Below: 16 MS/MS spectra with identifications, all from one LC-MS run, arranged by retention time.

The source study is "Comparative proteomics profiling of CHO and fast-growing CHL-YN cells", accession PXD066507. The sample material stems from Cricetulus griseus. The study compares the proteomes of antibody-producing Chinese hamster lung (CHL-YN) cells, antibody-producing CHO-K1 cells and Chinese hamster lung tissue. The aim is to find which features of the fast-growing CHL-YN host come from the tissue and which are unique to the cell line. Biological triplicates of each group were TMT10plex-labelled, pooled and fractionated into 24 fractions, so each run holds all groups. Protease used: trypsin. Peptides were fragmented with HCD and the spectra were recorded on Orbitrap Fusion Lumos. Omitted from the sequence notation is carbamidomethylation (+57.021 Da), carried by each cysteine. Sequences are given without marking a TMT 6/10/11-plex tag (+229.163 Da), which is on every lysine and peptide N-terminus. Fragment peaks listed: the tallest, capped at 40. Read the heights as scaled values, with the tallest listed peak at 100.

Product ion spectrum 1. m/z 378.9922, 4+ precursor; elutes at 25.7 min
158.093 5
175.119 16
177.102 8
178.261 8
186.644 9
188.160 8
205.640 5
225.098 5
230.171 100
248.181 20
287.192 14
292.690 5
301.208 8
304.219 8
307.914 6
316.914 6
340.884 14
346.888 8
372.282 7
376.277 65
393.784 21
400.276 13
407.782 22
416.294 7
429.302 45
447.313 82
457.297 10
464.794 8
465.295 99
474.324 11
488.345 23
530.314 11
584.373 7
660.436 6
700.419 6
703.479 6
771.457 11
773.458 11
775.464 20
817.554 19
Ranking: {"GIGKDHAK": 0.99}
Error: +0.3 ppm
Labelled peaks:
158.093 5 ?
175.119 16 ?
177.102 8 ?
178.261 8 ?
186.644 9 ?
188.160 8 ?
205.640 5 ?
225.098 5 ?
230.171 100 whole tag
248.181 20 ?
287.192 14 b1+
292.690 5 y3++
301.208 8 ?
304.219 8 ?
307.914 6 ?
316.914 6 ?
340.884 14 ?
346.888 8 ?
372.282 7 a2+
376.277 65 y1+
393.784 21 ?
400.276 13 b2+
407.782 22 b4++
416.294 7 ?
429.302 45 a3+
447.313 82 y2+
457.297 10 b3+
464.794 8 ?
465.295 99 b5++
474.324 11 ?
488.345 23 ?
530.314 11 int. GKD
584.373 7 y3+
660.436 6 ?
700.419 6 ?
703.479 6 ?
771.457 11 ?
773.458 11 ?
775.464 20 ?
817.554 19 ?

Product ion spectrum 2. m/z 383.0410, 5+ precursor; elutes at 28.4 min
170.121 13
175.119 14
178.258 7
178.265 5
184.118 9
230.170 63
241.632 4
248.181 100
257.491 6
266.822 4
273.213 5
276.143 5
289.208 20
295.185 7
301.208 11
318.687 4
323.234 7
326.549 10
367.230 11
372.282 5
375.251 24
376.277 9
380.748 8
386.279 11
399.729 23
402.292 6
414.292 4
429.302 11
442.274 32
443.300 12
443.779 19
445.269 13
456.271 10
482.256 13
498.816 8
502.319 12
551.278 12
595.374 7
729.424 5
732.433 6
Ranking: {"ALKNHEDKIR": 0.99}
Error: +0.8 ppm
Labelled peaks:
170.121 13 ?
175.119 14 y1+
178.258 7 ?
178.265 5 ?
184.118 9 ?
230.170 63 whole tag
241.632 4 ?
248.181 100 ?
257.491 6 ?
266.822 4 ?
273.213 5 a1+
276.143 5 ?
289.208 20 ?
295.185 7 ?
301.208 11 b1+
318.687 4 ?
323.234 7 y3++
326.549 10 ?
367.230 11 ?
372.282 5 ?
375.251 24 ?
376.277 9 ?
380.748 8 y4++
386.279 11 b3++
399.729 23 ?
402.292 6 ?
414.292 4 b2+
429.302 11 ?
442.274 32 ?
443.300 12 b4++
443.779 19 ?
445.269 13 y5++
456.271 10 ?
482.256 13 ?
498.816 8 ?
502.319 12 ?
551.278 12 ?
595.374 7 ?
729.424 5 ?
732.433 6 ?

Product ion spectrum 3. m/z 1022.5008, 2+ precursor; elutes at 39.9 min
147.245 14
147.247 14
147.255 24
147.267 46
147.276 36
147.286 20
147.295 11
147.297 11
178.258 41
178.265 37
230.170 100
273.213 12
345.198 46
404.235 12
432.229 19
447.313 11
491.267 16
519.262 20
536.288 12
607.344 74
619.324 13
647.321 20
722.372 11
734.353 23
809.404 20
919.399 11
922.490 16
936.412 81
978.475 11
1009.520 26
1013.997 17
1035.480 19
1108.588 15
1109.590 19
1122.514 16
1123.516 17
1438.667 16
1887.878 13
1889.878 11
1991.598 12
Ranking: {"DSSQSSDVSLSDCKA": 0.99}
Error: +1.9 ppm
Labelled peaks:
147.245 14 ?
147.247 14 ?
147.255 24 ?
147.267 46 ?
147.276 36 ?
147.286 20 ?
147.295 11 ?
147.297 11 ?
178.258 41 ?
178.265 37 ?
230.170 100 whole tag
273.213 12 ?
345.198 46 b1+
404.235 12 a2+
432.229 19 b2+
447.313 11 y2+
491.267 16 a3+
519.262 20 b3+
536.288 12 ?
607.344 74 y3+
619.324 13 a4+
647.321 20 b4+
722.372 11 y4+
734.353 23 b5+
809.404 20 y5+
919.399 11 ?
922.490 16 y6+
936.412 81 b7+
978.475 11 ?
1009.520 26 y7+
1013.997 17 ?
1035.480 19 b8+
1108.588 15 y8+
1109.590 19 y8+ M+1
1122.514 16 b9+
1123.516 17 b9+ M+1
1438.667 16 ?
1887.878 13 ?
1889.878 11 ?
1991.598 12 ?

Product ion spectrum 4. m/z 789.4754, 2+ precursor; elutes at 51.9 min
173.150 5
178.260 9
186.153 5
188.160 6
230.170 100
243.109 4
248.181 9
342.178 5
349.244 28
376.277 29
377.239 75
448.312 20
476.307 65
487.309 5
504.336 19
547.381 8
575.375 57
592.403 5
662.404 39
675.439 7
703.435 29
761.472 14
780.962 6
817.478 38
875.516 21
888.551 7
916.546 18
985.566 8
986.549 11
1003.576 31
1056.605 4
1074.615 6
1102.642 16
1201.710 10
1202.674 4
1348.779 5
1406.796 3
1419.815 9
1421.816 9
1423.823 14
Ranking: {"FVVQNVSAQK": 0.99}
Error: +1.3 ppm
Labelled peaks:
173.150 5 ?
178.260 9 ?
186.153 5 ?
188.160 6 ?
230.170 100 whole tag
243.109 4 int. QN
248.181 9 ?
342.178 5 int. VQN
349.244 28 a1+
376.277 29 y1+
377.239 75 b1+
448.312 20 a2+
476.307 65 b2+
487.309 5 y2-NH3+
504.336 19 y2+
547.381 8 a3+
575.375 57 b3+
592.403 5 ?
662.404 39 y4+
675.439 7 a4+
703.435 29 b4+
761.472 14 y5+
780.962 6 p-NH3++
817.478 38 b5+
875.516 21 y6+
888.551 7 a6+
916.546 18 b6+
985.566 8 b7-H2O+
986.549 11 b7-NH3+
1003.576 31 b7+
1056.605 4 b8-H2O+
1074.615 6 b8+
1102.642 16 y8+
1201.710 10 y9+
1202.674 4 b9+
1348.779 5 ?
1406.796 3 ?
1419.815 9 ?
1421.816 9 ?
1423.823 14 ?

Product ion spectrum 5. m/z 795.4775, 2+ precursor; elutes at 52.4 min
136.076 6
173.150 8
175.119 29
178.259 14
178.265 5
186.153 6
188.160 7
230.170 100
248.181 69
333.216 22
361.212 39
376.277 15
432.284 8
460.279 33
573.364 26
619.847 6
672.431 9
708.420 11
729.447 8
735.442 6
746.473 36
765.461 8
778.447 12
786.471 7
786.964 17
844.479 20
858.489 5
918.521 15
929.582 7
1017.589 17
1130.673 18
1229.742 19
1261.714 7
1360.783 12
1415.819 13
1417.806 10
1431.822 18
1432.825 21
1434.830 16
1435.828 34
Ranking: {"MVLVGDVKDR": 0.99}
Error: +1.8 ppm
Labelled peaks:
136.076 6 ?
173.150 8 ?
175.119 29 y1+
178.259 14 ?
178.265 5 ?
186.153 6 ?
188.160 7 ?
230.170 100 whole tag
248.181 69 ?
333.216 22 a1+
361.212 39 b1+
376.277 15 ?
432.284 8 a2+
460.279 33 b2+
573.364 26 b3+
619.847 6 ?
672.431 9 b4+
708.420 11 b9++
729.447 8 b5+
735.442 6 ?
746.473 36 y4+
765.461 8 ?
778.447 12 ?
786.471 7 p-H2O++
786.964 17 p-NH3++
844.479 20 b6+
858.489 5 ?
918.521 15 y6+
929.582 7 ?
1017.589 17 y7+
1130.673 18 y8+
1229.742 19 y9+
1261.714 7 ?
1360.783 12 ?
1415.819 13 ?
1417.806 10 ?
1431.822 18 ?
1432.825 21 ?
1434.830 16 ?
1435.828 34 ?

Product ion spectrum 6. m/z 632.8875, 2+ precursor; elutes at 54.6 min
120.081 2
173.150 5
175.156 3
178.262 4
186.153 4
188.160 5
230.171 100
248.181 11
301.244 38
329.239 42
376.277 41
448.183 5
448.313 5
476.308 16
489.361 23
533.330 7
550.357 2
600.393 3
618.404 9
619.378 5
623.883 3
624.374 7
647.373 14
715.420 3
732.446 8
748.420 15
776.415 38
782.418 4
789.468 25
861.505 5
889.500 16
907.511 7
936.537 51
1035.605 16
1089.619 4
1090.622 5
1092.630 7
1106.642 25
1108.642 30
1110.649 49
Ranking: {"VFGNEIK": 0.99}
Error: +0.9 ppm
Labelled peaks:
120.081 2 imm F
173.150 5 ?
175.156 3 ?
178.262 4 ?
186.153 4 ?
188.160 5 ?
230.171 100 whole tag
248.181 11 ?
301.244 38 a1+
329.239 42 b1+
376.277 41 y1+
448.183 5 int. FGNE
448.313 5 a2+
476.308 16 b2+
489.361 23 y2+
533.330 7 b3+
550.357 2 ?
600.393 3 y3-H2O+
618.404 9 y3+
619.378 5 a4+
623.883 3 p-H2O++
624.374 7 p-NH3++
647.373 14 b4+
715.420 3 y4-NH3+
732.446 8 y4+
748.420 15 a5+
776.415 38 b5+
782.418 4 ?
789.468 25 y5+
861.505 5 a6+
889.500 16 b6+
907.511 7 ?
936.537 51 y6+
1035.605 16 ?
1089.619 4 ?
1090.622 5 ?
1092.630 7 ?
1106.642 25 ?
1108.642 30 ?
1110.649 49 ?

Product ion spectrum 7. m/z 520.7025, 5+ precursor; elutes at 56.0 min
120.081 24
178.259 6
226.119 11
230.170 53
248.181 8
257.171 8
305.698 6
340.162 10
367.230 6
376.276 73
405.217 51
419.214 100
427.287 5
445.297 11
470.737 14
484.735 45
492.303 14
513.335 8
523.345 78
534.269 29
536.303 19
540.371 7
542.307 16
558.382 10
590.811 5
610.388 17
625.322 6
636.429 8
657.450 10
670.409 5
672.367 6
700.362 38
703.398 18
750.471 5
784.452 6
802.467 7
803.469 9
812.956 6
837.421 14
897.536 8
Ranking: {"HFGEHMVISKPQNLFK": 0.99}
Error: +1.8 ppm; Protein match: Myb-binding protein 1A isoform X3 (Mybbp1a, A0A9J7GDD4); Organism: Cricetulus griseus
Labelled peaks:
120.081 24 imm F
178.259 6 ?
226.119 11 int. PQ
230.170 53 whole tag
248.181 8 ?
257.171 8 ?
305.698 6 ?
340.162 10 int. PQN
367.230 6 b1+
376.276 73 y1+
405.217 51 ?
419.214 100 b5++
427.287 5 int. SK-H2O
445.297 11 int. SK
470.737 14 ?
484.735 45 b6++
492.303 14 ?
513.335 8 ?
523.345 78 y2+
534.269 29 b7++
536.303 19 ?
540.371 7 int. ISK-H2O
542.307 16 b10+++
558.382 10 int. ISK
590.811 5 b8++
610.388 17 ?
625.322 6 b9-H2O++
636.429 8 y3+
657.450 10 int. VISK
670.409 5 int. SKPQ
672.367 6 a4+
700.362 38 b4+
703.398 18 ?
750.471 5 y4+
784.452 6 ?
802.467 7 ?
803.469 9 ?
812.956 6 b10++
837.421 14 b5+
897.536 8 ?

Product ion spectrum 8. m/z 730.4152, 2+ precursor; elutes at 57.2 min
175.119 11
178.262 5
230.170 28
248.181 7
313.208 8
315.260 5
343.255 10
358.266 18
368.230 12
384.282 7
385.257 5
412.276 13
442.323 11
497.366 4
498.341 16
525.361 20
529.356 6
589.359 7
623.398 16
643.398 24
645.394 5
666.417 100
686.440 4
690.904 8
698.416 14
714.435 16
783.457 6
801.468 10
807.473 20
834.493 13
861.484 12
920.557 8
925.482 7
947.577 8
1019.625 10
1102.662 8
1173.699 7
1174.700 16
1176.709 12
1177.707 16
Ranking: {"M(+15.99)VLPM(+15.99)ELPIR": 0.90}
Error: +1.2 ppm; Protein match: Cytochrome c oxidase subunit 2 (COX2, Q8WBA9); Organism: Cricetulus griseus
Labelled peaks:
175.119 11 y1+
178.262 5 ?
230.170 28 whole tag
248.181 7 ?
313.208 8 ?
315.260 5 ?
343.255 10 ?
358.266 18 ?
368.230 12 y3-NH3+
384.282 7 ?
385.257 5 y3+
412.276 13 b2-CH4SO+
442.323 11 ?
497.366 4 ?
498.341 16 y4+
525.361 20 b3-CH4SO+
529.356 6 ?
589.359 7 b3+
623.398 16 ?
643.398 24 ?
645.394 5 ?
666.417 100 ?
686.440 4 ?
690.904 8 ?
698.416 14 p-CH4SO++
714.435 16 ?
783.457 6 ?
801.468 10 ?
807.473 20 y7-CH4SO+
834.493 13 ?
861.484 12 ?
920.557 8 y8-CH4SO+
925.482 7 ?
947.577 8 ?
1019.625 10 y9-CH4SO+
1102.662 8 ?
1173.699 7 ?
1174.700 16 ?
1176.709 12 ?
1177.707 16 ?

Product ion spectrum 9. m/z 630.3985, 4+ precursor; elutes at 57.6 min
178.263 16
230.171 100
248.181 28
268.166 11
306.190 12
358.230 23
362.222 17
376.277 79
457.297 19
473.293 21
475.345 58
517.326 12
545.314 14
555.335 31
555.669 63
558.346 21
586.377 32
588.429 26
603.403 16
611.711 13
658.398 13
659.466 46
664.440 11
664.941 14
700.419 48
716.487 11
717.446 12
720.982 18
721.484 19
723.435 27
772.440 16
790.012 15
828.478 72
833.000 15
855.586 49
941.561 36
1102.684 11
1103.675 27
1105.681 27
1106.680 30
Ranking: {"QVTAAQLHLKDPVAIVK": 0.99}
Error: +1.3 ppm; Protein match: Large ribosomal subunit protein uL13m (Mrpl13, A0A8C2MFF2); Organism: Cricetulus griseus
Labelled peaks:
178.263 16 ?
230.171 100 whole tag
248.181 28 ?
268.166 11 int. PVA
306.190 12 ?
358.230 23 b1+
362.222 17 ?
376.277 79 y1+
457.297 19 b2+
473.293 21 int. KD
475.345 58 y2+
517.326 12 ?
545.314 14 ?
555.335 31 b11+++
555.669 63 ?
558.346 21 b3+
586.377 32 int. LKD
588.429 26 y3+
603.403 16 ?
611.711 13 ?
658.398 13 ?
659.466 46 y4+
664.440 11 y8++
664.941 14 y8++ M+1
700.419 48 b5+
716.487 11 ?
717.446 12 ?
720.982 18 y9++
721.484 19 y9++ M+1
723.435 27 int. HLKD
772.440 16 ?
790.012 15 ?
828.478 72 b6+
833.000 15 ?
855.586 49 y6+
941.561 36 b7+
1102.684 11 ?
1103.675 27 ?
1105.681 27 ?
1106.680 30 ?

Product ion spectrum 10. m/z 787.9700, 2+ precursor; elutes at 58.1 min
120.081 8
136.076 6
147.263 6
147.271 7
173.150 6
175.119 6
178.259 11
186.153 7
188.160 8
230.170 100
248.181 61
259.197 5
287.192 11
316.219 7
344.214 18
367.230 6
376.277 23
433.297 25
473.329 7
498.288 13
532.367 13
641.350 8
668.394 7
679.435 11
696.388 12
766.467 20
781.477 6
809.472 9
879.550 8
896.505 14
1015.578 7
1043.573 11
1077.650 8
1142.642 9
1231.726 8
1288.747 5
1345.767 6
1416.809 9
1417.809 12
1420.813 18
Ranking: {"GGPGPTLSFVGK": 0.99}
Error: +1.3 ppm; Protein match: Telomerase RNA component interacting RNase (Trir, A0A3L7HZL9); Organism: Cricetulus griseus
Labelled peaks:
120.081 8 imm F
136.076 6 ?
147.263 6 ?
147.271 7 ?
173.150 6 ?
175.119 6 ?
178.259 11 ?
186.153 7 ?
188.160 8 ?
230.170 100 whole tag
248.181 61 ?
259.197 5 a1+
287.192 11 b1+
316.219 7 a2+
344.214 18 b2+
367.230 6 ?
376.277 23 y1+
433.297 25 y2+
473.329 7 ?
498.288 13 b4+
532.367 13 y3+
641.350 8 ?
668.394 7 a6+
679.435 11 y4+
696.388 12 b6+
766.467 20 y5+
781.477 6 a7+
809.472 9 b7+
879.550 8 y6+
896.505 14 b8+
1015.578 7 a9+
1043.573 11 b9+
1077.650 8 y8+
1142.642 9 b10+
1231.726 8 y10+
1288.747 5 y11+
1345.767 6 ?
1416.809 9 ?
1417.809 12 ?
1420.813 18 ?

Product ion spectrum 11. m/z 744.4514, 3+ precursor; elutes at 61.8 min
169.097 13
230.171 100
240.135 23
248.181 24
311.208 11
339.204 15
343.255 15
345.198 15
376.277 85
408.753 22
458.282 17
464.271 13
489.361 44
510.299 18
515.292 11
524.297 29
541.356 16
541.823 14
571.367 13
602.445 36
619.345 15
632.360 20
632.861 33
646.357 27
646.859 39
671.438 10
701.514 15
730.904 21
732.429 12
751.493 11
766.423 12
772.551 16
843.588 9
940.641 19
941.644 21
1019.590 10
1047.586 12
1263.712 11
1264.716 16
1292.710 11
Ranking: {"NKDSGSPFPAAVILK": 0.99}
Error: +1.3 ppm; Protein match: Lymphokine-activated killer T-cell-originated protein kinase (Pbk, G3HNI7); Organism: Cricetulus griseus
Labelled peaks:
169.097 13 ?
230.171 100 whole tag
240.135 23 int. PAA
248.181 24 ?
311.208 11 ?
339.204 15 int. PAAV
343.255 15 ?
345.198 15 ?
376.277 85 y1+
408.753 22 b3++
458.282 17 ?
464.271 13 ?
489.361 44 y2+
510.299 18 ?
515.292 11 b6-H2O++
524.297 29 b6++
541.356 16 ?
541.823 14 ?
571.367 13 ?
602.445 36 y3+
619.345 15 ?
632.360 20 ?
632.861 33 ?
646.357 27 b8++
646.859 39 b8++ M+1
671.438 10 ?
701.514 15 y4+
730.904 21 ?
732.429 12 ?
751.493 11 ?
766.423 12 ?
772.551 16 y5+
843.588 9 y6+
940.641 19 y7+
941.644 21 y7+ M+1
1019.590 10 a6+
1047.586 12 b6+
1263.712 11 ?
1264.716 16 ?
1292.710 11 ?

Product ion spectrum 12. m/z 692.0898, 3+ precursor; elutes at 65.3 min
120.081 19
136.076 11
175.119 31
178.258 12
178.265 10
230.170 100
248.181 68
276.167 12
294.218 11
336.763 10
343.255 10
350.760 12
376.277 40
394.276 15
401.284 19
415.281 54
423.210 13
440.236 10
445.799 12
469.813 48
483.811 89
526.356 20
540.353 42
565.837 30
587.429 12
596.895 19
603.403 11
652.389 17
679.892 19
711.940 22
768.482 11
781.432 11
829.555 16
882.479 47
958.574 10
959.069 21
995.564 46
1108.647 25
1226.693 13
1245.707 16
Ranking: {"KLEHLITELVHQR": 0.99}
Error: +0.5 ppm
Labelled peaks:
120.081 19 ?
136.076 11 ?
175.119 31 y1+
178.258 12 ?
178.265 10 ?
230.170 100 whole tag
248.181 68 ?
276.167 12 ?
294.218 11 b1++
336.763 10 ?
343.255 10 ?
350.760 12 b2++
376.277 40 ?
394.276 15 ?
401.284 19 ?
415.281 54 b3++
423.210 13 y3-NH3+
440.236 10 y3+
445.799 12 ?
469.813 48 ?
483.811 89 b4++
526.356 20 ?
540.353 42 b5++
565.837 30 ?
587.429 12 b1+
596.895 19 b6++
603.403 11 ?
652.389 17 y5+
679.892 19 ?
711.940 22 b8++
768.482 11 b9++
781.432 11 y6+
829.555 16 b3+
882.479 47 y7+
958.574 10 ?
959.069 21 ?
995.564 46 y8+
1108.647 25 y9+
1226.693 13 ?
1245.707 16 y10+

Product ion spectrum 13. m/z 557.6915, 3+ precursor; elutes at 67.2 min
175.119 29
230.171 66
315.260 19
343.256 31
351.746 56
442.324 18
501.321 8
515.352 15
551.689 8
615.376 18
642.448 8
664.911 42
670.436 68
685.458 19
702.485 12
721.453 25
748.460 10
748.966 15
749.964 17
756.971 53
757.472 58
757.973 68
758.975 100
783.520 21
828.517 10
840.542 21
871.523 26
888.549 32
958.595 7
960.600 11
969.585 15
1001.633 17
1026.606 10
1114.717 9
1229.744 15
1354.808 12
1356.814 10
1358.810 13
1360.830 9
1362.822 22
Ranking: {"LVDLLGEGLKR": 0.99}
Error: +1.8 ppm
Labelled peaks:
175.119 29 y1+
230.171 66 whole tag
315.260 19 a1+
343.256 31 b1+
351.746 56 y4++
442.324 18 b2+
501.321 8 y7++
515.352 15 y2-NH3+
551.689 8 p-H2O+++
615.376 18 y9++
642.448 8 ?
664.911 42 y10++
670.436 68 b4+
685.458 19 y4-NH3+
702.485 12 y4+
721.453 25 ?
748.460 10 ?
748.966 15 ?
749.964 17 ?
756.971 53 ?
757.472 58 ?
757.973 68 ?
758.975 100 ?
783.520 21 b5+
828.517 10 ?
840.542 21 b6+
871.523 26 y6-NH3+
888.549 32 y6+
958.595 7 ?
960.600 11 ?
969.585 15 b7+
1001.633 17 y7+
1026.606 10 b8+
1114.717 9 y8+
1229.744 15 y9+
1354.808 12 ?
1356.814 10 ?
1358.810 13 ?
1360.830 9 ?
1362.822 22 ?

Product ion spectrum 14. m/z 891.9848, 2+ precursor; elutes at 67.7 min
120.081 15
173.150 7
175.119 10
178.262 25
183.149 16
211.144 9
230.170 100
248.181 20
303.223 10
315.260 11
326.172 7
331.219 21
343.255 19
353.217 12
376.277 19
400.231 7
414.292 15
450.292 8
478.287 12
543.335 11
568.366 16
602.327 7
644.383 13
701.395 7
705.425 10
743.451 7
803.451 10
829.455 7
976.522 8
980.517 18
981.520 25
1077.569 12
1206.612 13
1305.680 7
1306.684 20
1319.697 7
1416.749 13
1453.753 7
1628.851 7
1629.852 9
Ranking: {"TFPLDVGSVVGYSGR": 0.90}
Error: +2.0 ppm
Labelled peaks:
120.081 15 imm F
173.150 7 ?
175.119 10 y1+
178.262 25 ?
183.149 16 ?
211.144 9 ?
230.170 100 whole tag
248.181 20 ?
303.223 10 a1+
315.260 11 ?
326.172 7 ?
331.219 21 b1+
343.255 19 ?
353.217 12 ?
376.277 19 ?
400.231 7 ?
414.292 15 ?
450.292 8 a2+
478.287 12 b2+
543.335 11 ?
568.366 16 ?
602.327 7 ?
644.383 13 ?
701.395 7 ?
705.425 10 ?
743.451 7 ?
803.451 10 b5+
829.455 7 ?
976.522 8 ?
980.517 18 y10+
981.520 25 ?
1077.569 12 ?
1206.612 13 ?
1305.680 7 y13+
1306.684 20 ?
1319.697 7 ?
1416.749 13 ?
1453.753 7 ?
1628.851 7 ?
1629.852 9 ?

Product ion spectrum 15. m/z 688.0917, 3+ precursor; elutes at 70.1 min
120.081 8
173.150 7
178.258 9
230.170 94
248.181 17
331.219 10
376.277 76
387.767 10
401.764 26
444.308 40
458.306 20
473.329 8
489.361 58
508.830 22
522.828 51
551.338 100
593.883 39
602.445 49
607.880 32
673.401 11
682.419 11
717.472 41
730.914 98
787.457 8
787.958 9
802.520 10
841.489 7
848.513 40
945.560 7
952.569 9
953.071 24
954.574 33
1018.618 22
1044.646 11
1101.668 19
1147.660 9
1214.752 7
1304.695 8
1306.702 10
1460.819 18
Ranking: {"TKNLEGIMDILK": 0.99}
Error: +2.7 ppm; Protein match: Leucine-rich PPR motif-containing protein, mitochondrial (Lrpprc, G3GV47); Organism: Cricetulus griseus
Labelled peaks:
120.081 8 ?
173.150 7 ?
178.258 9 ?
230.170 94 whole tag
248.181 17 ?
331.219 10 b1+
376.277 76 y1+
387.767 10 ?
401.764 26 b3++
444.308 40 ?
458.306 20 b4++
473.329 8 ?
489.361 58 y2+
508.830 22 ?
522.828 51 b5++
551.338 100 b6++
593.883 39 ?
602.445 49 y3+
607.880 32 b7++
673.401 11 b8++
682.419 11 p-NH3+++
717.472 41 y4+
730.914 98 b9++
787.457 8 b10++
787.958 9 b10++ M+1
802.520 10 b3+
841.489 7 ?
848.513 40 y5+
945.560 7 ?
952.569 9 ?
953.071 24 ?
954.574 33 ?
1018.618 22 y7+
1044.646 11 b5+
1101.668 19 b6+
1147.660 9 y8+
1214.752 7 b7+
1304.695 8 ?
1306.702 10 ?
1460.819 18 b9+

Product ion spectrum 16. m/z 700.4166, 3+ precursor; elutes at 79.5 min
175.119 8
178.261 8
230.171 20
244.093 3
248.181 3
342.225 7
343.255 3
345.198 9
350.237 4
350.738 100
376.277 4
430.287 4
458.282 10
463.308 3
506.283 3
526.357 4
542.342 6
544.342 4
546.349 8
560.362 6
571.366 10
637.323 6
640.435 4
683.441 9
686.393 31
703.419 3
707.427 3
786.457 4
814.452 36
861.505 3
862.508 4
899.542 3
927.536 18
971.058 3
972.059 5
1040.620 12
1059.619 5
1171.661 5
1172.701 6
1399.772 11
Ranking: {"DLLDQILMLDPAKR": 0.99}
Error: +2.6 ppm
Labelled peaks:
175.119 8 y1+
178.261 8 ?
230.171 20 whole tag
244.093 3 int. DQ
248.181 3 ?
342.225 7 y4-NH3++
343.255 3 ?
345.198 9 b1+
350.237 4 ?
350.738 100 y4++
376.277 4 ?
430.287 4 a2+
458.282 10 b2+
463.308 3 ?
506.283 3 ?
526.357 4 int. PAK
542.342 6 ?
544.342 4 ?
546.349 8 ?
560.362 6 ?
571.366 10 b3+
637.323 6 ?
640.435 4 ?
683.441 9 y4-NH3+
686.393 31 b4+
703.419 3 ?
707.427 3 y10++
786.457 4 a5+
814.452 36 b5+
861.505 3 ?
862.508 4 ?
899.542 3 a6+
927.536 18 b6+
971.058 3 ?
972.059 5 ?
1040.620 12 b7+
1059.619 5 y7+
1171.661 5 b8+
1172.701 6 y8+
1399.772 11 b10+